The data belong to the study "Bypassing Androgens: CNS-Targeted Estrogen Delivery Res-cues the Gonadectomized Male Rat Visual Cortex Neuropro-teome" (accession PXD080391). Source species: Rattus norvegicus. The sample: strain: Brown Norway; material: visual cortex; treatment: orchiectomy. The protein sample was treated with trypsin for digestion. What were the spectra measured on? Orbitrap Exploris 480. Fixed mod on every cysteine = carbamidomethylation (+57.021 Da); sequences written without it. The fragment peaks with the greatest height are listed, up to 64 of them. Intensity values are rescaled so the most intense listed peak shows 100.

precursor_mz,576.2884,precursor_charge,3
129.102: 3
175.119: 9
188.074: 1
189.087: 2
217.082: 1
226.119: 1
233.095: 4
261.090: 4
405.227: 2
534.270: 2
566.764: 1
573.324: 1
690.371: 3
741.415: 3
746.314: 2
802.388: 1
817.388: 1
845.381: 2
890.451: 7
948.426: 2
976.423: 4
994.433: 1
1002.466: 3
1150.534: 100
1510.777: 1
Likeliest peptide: SEPQESEAKPAPTEVK (0.60); something unlisted (0.40)
Observed mass: 1725.843 Da
Matched peaks:
573.324	y5
741.415	y7
1510.777	y14
217.082	b2
129.102	y1-H2O
189.087	a2
Looks chimeric with: MEAEREVMR [z=2] - y1 175.119, b2 261.090, y3 405.227, y4 534.270, y5 690.371, b6 746.314, b7 845.381, y7 890.451, b8 976.423